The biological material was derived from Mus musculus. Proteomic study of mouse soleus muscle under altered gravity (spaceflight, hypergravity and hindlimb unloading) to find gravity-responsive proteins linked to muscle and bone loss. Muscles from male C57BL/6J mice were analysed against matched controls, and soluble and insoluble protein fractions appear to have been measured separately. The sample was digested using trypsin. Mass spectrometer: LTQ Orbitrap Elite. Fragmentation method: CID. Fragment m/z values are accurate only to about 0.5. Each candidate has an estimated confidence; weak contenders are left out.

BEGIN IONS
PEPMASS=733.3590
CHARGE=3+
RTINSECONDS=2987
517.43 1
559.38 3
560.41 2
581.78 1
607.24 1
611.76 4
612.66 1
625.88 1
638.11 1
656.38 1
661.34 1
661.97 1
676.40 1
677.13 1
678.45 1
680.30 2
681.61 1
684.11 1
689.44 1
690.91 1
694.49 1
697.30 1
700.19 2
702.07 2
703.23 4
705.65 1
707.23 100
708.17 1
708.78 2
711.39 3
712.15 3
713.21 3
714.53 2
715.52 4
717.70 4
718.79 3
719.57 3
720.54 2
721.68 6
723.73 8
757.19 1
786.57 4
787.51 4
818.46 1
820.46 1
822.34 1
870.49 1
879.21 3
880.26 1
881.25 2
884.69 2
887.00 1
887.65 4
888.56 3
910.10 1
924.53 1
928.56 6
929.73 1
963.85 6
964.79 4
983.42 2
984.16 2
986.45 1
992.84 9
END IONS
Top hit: TLEDQVSELKSKEEEQQR with a sodium ion in place of a proton (+21.982 Da); the site is not settled
Conf.: 40%
Alternative assignments: n/a
Matched peaks: y16^2+ = 992.84